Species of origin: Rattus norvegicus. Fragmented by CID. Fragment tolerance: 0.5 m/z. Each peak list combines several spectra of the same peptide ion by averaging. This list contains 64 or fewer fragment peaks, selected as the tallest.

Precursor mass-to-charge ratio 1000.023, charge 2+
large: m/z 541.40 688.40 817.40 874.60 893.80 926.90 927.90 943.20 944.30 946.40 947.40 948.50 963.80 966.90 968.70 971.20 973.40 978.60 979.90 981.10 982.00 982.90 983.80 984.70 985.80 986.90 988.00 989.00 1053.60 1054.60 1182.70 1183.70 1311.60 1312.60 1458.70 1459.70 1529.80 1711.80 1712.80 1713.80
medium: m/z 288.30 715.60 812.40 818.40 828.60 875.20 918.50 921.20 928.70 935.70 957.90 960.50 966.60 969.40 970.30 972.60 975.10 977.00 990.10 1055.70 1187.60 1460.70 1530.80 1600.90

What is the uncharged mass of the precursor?
Result 1998.031 Da; calc: (m/z − 1.00728) × 2.

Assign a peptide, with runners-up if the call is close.
GGHFAAFEEPKLLAQDIR
Certainty: confident, 99%
Alternatives: -

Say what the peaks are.
1053.60 [y9], 946.40 [b9], 1711.80 [b16], 1712.80 [b16 M+1], 1054.60 [y9 M+1], 947.40 [b9 M+1], 1182.70 [y10], 817.40 [b8], 1458.70 [y12], 943.20 [y16 2+], 1311.60 [y11], 874.60 [y15 2+], 1459.70 [y12 M+1], 1183.70 [y10 M+1], 1529.80 [y13], 688.40 [b7], 1312.60 [y11 M+1], 541.40 [b6], 715.60 [y6], 818.40 [b8 M+1], 1530.80 [y13 M+1], 288.30 [y2], 1600.90 [y14], 828.60 [y7]

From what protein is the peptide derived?
Epoxide hydrolase 1 (Ephx1, P07687), residues 429 to 446.